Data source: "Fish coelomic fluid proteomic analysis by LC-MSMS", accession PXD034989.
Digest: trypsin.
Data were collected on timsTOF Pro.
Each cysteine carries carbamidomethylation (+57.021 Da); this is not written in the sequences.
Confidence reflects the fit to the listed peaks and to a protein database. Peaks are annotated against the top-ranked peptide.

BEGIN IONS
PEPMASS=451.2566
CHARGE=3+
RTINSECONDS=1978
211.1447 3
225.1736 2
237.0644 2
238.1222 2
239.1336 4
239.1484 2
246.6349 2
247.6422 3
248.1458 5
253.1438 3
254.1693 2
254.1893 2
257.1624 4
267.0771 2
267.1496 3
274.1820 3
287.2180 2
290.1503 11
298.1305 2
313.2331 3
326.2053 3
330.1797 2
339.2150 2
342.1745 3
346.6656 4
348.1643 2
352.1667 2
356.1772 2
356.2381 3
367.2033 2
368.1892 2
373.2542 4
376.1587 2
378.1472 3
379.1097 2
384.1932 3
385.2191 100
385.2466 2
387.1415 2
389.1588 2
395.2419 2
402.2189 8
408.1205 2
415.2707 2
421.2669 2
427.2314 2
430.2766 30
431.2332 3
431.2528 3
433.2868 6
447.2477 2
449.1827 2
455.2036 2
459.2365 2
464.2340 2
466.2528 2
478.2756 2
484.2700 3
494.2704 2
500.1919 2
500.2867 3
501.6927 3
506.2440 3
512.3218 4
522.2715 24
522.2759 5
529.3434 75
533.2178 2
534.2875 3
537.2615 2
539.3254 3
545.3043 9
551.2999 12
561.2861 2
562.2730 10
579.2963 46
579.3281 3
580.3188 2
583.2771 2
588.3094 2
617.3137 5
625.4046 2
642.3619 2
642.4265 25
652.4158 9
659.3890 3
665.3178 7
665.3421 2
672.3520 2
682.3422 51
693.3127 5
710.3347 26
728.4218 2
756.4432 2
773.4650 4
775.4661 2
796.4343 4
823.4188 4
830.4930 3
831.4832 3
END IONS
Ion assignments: 385.2191 b3, 529.3434 y5, 682.3422 a6, 579.2963 b5, 430.2766 y4, 710.3347 b6, 642.4265 y6, 551.2999 a5, 290.1503 b5++, 562.2730 b5-NH3, 693.3127 b6-NH3, 522.2759 b4, 823.4188 b7, 773.4650 y7, 373.2542 y3, 257.1624 y2-NH3, 512.3218 y5-NH3, 346.6656 b6-H2O++, 830.4930 y8, 484.2700 y9++, 274.1820 y2, 368.1892 b3-NH3, 367.2033 b3-H2O, 756.4432 y7-NH3, 561.2861 b5-H2O, 580.3188 b11-H2O++, 625.4046 y6-NH3
Proposed peptide: RLDHGMIVGVVR
Confidence: 0.99
Other contenders: -
Mods: none
Calculated monoisotopic mass: 1350.7554 Da
Matched intensity: 66%
Neutral mass: 1350.748 Da